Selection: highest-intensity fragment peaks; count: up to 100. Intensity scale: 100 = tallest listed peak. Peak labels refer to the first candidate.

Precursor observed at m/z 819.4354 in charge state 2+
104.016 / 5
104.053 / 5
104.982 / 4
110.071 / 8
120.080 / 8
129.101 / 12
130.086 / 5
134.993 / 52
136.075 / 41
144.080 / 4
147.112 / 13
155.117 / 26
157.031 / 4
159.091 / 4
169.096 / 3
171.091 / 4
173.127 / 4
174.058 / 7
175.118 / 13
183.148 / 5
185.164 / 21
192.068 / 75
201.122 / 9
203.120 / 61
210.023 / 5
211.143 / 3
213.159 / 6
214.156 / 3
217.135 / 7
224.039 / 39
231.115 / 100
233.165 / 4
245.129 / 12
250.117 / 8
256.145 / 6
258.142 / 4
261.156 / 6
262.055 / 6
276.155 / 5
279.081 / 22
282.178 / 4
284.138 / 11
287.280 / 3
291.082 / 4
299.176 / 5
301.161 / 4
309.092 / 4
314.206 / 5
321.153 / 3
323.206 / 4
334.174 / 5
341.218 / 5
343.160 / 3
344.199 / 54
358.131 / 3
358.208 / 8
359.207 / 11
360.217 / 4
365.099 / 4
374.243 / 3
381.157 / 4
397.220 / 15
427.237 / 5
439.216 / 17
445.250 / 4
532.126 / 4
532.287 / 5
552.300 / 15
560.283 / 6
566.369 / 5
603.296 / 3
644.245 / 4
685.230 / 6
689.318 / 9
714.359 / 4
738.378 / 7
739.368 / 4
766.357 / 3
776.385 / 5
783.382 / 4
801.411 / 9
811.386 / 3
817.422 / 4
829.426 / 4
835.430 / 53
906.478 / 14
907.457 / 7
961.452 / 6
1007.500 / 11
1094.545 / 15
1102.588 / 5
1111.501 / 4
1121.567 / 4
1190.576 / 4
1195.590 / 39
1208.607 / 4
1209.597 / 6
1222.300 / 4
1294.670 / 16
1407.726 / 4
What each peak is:
  147.11 y1
  276.16 y2
  439.22 y3
  552.30 y4
  738.38 y5
  835.43 y6
  1094.55 y9
  1195.59 y10
  1294.67 y11
  231.12 b2
  344.20 b3
  129.10 y1-H2O
  130.09 y1-NH3
  258.14 y2-H2O
  817.42 y6-H2O
  203.12 a2
  169.10 AP internal
  173.13 VT-CO internal
  185.16 LV-CO internal
  201.12 VT internal
  213.16 LV internal
  217.14 ML-CO internal
  245.13 ML internal
  256.15 PW-CO internal
  284.14 PW internal
  314.21 LVT internal
  397.22 PWL internal
  560.28 PWLY internal
  104.05 imm(M)
  136.08 imm(Y)
  159.09 imm(W)
Candidate: VMLVTSTAPWLYEK 99%
Mods: none
Share of listed intensity explained: 51%
Precursor neutral mass: 1636.856 Da
Order not shown by the fragments: V1-M2, S6-A8

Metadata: Digestion: trypsin. Acquired on Q Exactive HF.